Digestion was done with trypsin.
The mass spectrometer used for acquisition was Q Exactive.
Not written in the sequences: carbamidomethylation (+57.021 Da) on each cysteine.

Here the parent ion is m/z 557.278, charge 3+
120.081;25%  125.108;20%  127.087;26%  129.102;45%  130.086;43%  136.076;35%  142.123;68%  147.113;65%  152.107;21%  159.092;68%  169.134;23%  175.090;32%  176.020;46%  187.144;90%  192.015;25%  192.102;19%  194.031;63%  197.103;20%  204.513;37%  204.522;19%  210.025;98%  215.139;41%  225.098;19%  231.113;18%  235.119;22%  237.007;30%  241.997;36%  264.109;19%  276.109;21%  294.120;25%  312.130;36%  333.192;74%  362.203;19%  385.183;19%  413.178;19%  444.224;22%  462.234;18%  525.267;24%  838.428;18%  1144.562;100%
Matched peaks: 147.113 is y1, 333.192 is y2, 462.234 is y3, 1144.562 is y10, 215.139 is b2, 129.102 is y1-18, 130.086 is y1-17, 444.224 is y3-18, 187.144 is a2, 294.120 is int(SSH-18), 312.130 is int(SSH), 413.178 is int(TSSH), 159.092 is imm W
Peptide call: LTSSHPSAAQDIEWK - probable
PTMs: none
Molecular formula: C73H112N20O25
Share of listed intensity explained: 44%
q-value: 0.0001
Residues the ladder does not order: L1-T2, S3-H5, P6-I12